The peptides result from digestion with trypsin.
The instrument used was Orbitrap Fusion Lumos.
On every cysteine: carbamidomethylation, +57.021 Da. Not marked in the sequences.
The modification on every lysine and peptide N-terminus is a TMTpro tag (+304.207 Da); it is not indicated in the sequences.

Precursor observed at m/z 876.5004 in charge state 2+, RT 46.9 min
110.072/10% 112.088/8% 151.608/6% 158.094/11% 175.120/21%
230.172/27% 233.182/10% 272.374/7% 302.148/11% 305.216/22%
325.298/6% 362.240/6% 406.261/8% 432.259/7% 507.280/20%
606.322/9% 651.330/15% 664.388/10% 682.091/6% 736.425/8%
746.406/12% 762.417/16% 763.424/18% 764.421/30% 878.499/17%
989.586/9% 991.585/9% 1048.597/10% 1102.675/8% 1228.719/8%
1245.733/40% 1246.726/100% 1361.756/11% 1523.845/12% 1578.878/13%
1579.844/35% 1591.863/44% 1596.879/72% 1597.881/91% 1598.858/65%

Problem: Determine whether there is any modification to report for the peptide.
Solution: The answer is no.

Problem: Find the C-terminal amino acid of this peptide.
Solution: Arginine [R].

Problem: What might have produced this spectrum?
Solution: SDGSLLLGVSSLSGR 99%

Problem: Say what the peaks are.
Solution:
  175.120 y1
  432.259 y4
  606.322 y6
  762.417 y8
  1245.733 y13
  507.280 b2
  651.330 b4
  764.421 b5
  158.094 y1-NH3
  302.148 y3-NH3
  1228.719 y13-NH3
  746.406 b5-H2O
  736.425 a5
  112.088 imm R-NH3
  305.216 whole tag